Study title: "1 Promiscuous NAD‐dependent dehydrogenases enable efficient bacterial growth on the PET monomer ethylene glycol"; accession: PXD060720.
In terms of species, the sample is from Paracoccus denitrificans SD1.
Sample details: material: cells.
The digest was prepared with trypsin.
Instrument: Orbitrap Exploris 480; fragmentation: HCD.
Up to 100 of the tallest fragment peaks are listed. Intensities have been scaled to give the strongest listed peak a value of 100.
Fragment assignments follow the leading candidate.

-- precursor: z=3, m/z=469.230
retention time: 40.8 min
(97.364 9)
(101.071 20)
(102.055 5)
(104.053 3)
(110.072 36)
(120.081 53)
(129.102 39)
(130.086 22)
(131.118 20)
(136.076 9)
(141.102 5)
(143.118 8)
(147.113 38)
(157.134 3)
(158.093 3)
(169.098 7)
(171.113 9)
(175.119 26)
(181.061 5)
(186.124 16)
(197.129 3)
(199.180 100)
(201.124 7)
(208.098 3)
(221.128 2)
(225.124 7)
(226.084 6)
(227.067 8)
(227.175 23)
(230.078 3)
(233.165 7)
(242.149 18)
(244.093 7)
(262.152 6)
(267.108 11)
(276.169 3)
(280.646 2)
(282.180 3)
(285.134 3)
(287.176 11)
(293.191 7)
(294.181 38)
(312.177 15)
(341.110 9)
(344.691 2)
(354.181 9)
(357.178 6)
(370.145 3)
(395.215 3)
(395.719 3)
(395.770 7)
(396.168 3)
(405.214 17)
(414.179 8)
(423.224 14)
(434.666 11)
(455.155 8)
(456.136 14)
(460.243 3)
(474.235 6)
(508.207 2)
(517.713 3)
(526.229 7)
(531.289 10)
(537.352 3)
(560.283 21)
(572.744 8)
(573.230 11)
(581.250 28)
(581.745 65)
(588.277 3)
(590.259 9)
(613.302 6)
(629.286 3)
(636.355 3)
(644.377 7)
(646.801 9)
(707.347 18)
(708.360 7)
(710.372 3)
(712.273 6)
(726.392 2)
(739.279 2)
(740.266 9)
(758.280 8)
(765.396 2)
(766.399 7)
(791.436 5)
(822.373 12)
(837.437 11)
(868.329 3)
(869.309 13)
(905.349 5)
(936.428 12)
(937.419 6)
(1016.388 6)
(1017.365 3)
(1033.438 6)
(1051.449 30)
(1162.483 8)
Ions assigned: immonium Q (101.071); immonium E (102.055); immonium H (110.072); immonium F (120.081); y1-H2O+ (129.102); y1-NH3+ (130.086); y1+ (147.113); a2+ (199.180); b2+ (227.175); int. DN (230.078); int. LQ (242.149); int. QD (244.093); int. HE (267.108); y2-H2O+ (276.169); y4++ (280.646); int. FH (285.134); y2+ (294.181); y5++ (354.181); int. LQD (357.178); int. FHE-H2O (396.168); y3-H2O+ (405.214); int. FHE (414.179); y3+ (423.224); y8-NH3++ (517.713); y8++ (526.229); y4+ (560.283); y9-H2O++ (581.250); y9-NH3++ (581.745); y9++ (590.259); y10++ (646.801); y5+ (707.347); y6+ (822.373); y7+ (936.428); y8-H2O+ (1033.438); y8+ (1051.449); y9-NH3+ (1162.483)
Assignment: ILQDNDFHEFK, probability 99%
PTMs: none; Formula: C64H92N16O20; Calculated mass: 1404.6674 Da; Cleavages seen: 10 of 10; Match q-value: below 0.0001; Protein: 4-hydroxy-3-methylbut-2-en-1-yl diphosphate synthase (flavodoxin) (ispG, A1B323); Protein positions: 172-182; Taxon: Paracoccus denitrificans; Measured neutral mass: 1404.668 Da